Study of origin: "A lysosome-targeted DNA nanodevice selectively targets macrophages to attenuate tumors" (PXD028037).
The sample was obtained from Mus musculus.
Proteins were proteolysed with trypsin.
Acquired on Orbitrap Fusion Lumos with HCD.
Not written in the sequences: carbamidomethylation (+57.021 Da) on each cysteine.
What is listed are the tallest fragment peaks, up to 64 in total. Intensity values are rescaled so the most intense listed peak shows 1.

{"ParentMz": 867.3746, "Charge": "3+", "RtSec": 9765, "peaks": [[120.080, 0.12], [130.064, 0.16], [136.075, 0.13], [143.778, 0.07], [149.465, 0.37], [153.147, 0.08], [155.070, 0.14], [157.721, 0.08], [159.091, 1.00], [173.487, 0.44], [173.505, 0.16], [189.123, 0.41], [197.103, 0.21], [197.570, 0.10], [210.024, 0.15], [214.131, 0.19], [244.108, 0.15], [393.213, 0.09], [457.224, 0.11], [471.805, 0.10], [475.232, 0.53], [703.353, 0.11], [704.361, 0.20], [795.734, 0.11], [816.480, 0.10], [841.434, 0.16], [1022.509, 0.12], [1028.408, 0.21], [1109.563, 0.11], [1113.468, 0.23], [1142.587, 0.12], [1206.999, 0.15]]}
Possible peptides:
- GRPPPTPLFGDDDDDDDDDIGWLG	0.60
- something unlisted	0.40
Observed mass: 2599.102 Da
Peaks accounted for: y2 189.123, b2 214.131, b8 816.480, b19^2 1028.408, b21^2 1113.468, b2-NH3 197.103, int(PPPT) 393.213, immonium F 120.080, immonium W 159.091